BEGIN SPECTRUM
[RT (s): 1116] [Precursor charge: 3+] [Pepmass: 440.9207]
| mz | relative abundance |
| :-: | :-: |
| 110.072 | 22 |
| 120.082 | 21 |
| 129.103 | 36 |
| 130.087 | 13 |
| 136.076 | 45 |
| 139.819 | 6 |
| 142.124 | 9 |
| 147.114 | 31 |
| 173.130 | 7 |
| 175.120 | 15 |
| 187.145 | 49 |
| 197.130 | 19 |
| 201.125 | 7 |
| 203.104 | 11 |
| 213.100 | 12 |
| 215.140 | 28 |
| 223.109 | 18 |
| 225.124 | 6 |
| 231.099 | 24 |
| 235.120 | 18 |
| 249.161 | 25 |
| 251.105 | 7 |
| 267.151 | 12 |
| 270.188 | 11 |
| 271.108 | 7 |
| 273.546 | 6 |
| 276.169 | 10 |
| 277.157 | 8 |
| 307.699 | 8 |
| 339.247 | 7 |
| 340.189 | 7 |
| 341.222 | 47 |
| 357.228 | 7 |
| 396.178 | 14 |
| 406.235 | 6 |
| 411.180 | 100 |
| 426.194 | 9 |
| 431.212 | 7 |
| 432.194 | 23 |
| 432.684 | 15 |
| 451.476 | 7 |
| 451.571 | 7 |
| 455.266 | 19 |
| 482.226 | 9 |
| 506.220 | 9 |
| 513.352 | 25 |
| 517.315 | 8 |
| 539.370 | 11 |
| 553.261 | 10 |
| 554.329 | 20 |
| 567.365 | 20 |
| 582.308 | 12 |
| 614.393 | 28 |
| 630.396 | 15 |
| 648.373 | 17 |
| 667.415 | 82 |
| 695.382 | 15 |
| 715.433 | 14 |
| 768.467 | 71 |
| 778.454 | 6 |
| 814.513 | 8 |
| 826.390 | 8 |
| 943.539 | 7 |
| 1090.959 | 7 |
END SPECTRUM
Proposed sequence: LYTEVTPEIKK (99%)
Mods: none
Theoretical neutral mass: 1319.7337 Da
Precursor mass error: +5.0 ppm
Intensity explained: 19%
Bond coverage: 6 of 10
From protein: Methyltransferase, FkbM family (SAMN02745219_02703, A0A1M6JTN9)
Residues: 292-302
Residues whose order the peaks leave open: L1-Y2, P7-K10
Explained peaks: 129.10: y1-H2O, 130.09: y1-NH3, 136.08: immonium Y, 147.11: y1, 249.16: a2, 277.16: b2, 307.70: y5++, 614.39: y5, 715.43: y6, 814.51: y7, 943.54: y8
Likely interfering peptide: ITLVNPPK [z=2] - 215.14: b2, 341.22: y3, 455.27: y4, 554.33: y5, 667.42: y6, 768.47: y7

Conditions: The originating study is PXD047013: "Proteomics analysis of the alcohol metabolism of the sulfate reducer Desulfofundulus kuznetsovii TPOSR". The material is from Desulfofundulus sp. TPOSR. The sample: strain: TPOSR (DSM 110707); genome: GCF_011393055.1; material: cells; treatment: lactate (20 mM) as electron donor; time: mid-exponential phase. Enzyme: trypsin. MS/MS on Orbitrap Exploris 480, fragmentation by HCD.